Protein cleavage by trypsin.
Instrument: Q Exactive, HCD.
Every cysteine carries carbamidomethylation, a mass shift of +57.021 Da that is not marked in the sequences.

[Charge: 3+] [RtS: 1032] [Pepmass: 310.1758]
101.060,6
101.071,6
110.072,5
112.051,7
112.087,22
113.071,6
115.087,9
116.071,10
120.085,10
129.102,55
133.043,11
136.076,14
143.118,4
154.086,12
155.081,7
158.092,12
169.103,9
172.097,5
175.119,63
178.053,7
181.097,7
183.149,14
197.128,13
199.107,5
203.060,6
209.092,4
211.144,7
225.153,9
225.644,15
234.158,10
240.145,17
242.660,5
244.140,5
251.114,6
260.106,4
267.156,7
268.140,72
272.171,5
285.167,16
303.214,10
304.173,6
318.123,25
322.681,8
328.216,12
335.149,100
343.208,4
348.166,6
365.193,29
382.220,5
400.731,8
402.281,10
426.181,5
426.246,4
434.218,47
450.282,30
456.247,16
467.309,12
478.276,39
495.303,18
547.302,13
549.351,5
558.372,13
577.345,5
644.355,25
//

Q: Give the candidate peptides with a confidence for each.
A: QRPLVCR
Certainty: 99%
Not ruled out: none in contention

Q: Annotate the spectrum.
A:
y2: 335.149
b2-NH3: 268.140
y1: 175.119
y3: 434.218
b4-NH3: 478.276
b3-NH3: 365.193
y5: 644.355
y2-NH3: 318.123
immonium R-NH3: 112.087
b4: 495.303
b2: 285.167
int PL-CO: 183.149
y4: 547.302
y1-NH3: 158.092
a4: 467.309
immonium C(cam): 133.043
y5++: 322.681
y6++: 400.731
int PL: 211.144
b2-H2O: 267.156
a1: 101.071
prec-H2O+++: 304.173
b3: 382.220
b5-NH3: 577.345
int VC: 260.106

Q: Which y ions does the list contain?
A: y1, y2, y3, y4, y5 and y6.

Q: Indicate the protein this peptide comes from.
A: VWFA domain-containing protein (A0A1I8G8D6), residues 3998 to 4004; number of other genes with the same peptide: 2.